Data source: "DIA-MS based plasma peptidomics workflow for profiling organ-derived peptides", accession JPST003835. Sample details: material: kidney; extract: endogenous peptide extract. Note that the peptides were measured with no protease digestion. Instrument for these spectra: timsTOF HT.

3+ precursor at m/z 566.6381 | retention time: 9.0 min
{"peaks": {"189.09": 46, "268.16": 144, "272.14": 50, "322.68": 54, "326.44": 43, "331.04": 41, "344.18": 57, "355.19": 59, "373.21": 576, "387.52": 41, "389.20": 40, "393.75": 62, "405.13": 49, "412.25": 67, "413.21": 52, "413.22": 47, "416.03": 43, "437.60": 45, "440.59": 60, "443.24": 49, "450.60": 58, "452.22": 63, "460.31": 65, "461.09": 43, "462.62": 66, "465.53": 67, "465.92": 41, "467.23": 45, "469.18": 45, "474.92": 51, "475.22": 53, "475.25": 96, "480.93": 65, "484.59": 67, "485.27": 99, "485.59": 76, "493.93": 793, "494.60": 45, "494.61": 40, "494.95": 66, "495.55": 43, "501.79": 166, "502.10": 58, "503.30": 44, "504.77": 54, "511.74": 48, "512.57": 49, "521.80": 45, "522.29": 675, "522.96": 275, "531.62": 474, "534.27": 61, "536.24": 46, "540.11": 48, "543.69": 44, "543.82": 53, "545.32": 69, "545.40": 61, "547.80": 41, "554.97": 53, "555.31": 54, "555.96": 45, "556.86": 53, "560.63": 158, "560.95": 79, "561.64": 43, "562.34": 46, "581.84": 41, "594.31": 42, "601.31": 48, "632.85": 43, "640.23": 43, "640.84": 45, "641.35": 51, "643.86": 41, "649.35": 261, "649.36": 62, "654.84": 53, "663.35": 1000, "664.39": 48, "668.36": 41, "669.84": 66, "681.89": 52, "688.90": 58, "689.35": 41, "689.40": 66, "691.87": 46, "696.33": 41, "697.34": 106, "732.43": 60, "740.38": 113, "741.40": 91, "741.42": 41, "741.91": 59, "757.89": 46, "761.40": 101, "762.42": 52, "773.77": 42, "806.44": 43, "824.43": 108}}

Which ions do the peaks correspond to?
b11^2+ (663.35), y4 (373.21), b8^2+ (501.79), precursor-18^3+ (560.63), b13^2+ (740.38), y8 (824.43), b6 (761.40), YRPK internal (545.32), y13^3+ 13C (494.95), y4-18 (355.19), y13^2+ 13C (741.91), b11-17^2+ (654.84), b4 (536.24), a2 (189.09), y11^2+ (581.84), y7 (696.33), y13^2+ (741.42), y13^3+ (494.61)

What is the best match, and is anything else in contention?
SEYRPKIKGEHPGLS
Estimated probability: 0.99